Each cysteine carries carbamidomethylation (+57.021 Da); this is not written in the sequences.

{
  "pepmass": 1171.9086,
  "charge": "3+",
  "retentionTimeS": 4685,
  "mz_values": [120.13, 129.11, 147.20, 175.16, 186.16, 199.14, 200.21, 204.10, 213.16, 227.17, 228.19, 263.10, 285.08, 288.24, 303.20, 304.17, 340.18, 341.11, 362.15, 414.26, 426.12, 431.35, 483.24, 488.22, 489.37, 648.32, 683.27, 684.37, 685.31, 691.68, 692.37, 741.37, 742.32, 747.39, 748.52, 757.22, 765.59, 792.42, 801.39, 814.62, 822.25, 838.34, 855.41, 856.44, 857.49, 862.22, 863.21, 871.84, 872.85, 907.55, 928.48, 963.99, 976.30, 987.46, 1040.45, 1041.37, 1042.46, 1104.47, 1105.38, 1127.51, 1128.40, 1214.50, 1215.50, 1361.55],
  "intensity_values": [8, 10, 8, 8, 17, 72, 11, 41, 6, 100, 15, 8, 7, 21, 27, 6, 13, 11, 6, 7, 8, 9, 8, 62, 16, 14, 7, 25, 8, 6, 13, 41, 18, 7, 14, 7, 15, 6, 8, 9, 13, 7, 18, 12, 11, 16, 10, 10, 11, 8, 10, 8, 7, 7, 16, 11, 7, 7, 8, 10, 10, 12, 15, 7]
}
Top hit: LILPDQGLHVDGGQYDM(ox)VNAFSSGQNGPVGQVGK (0.99)
Chemical formula: C152H237N43O51S | Precursor error: +1.3 ppm | Cleavages seen: 14 of 33 | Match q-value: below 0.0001
Peaks accounted for: {"b2": 227.17, "a2": 199.14, "y5": 488.22, "y8": 741.37, "y2": 204.10, "y3": 303.20, "y7": 684.37, "y8 isotope": 742.32, "y9": 855.41, "y2-H2O": 186.16, "y5 isotope": 489.37, "y11": 1040.45, "b3": 340.18, "y13 or y24++": 1214.50, "y9 isotope": 856.44, "y12": 1127.51, "y1-H2O": 129.11, "y4": 431.35, "y7 isotope": 685.31, "y1": 147.20, "immonium F": 120.13, "y9-NH3": 838.34, "b9": 987.46, "y14": 1361.55, "y4-NH3": 414.26}

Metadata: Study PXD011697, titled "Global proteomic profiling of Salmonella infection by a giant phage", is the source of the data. Biological source: Salmonella phage SPN3US. Sample conditions: material: cells; medium: M9CA medium with glucose. The peptides come from proteins digested with trypsin. The mass spectrometer was Orbitrap Fusion Lumos. Fragment m/z values are accurate only to about 0.5.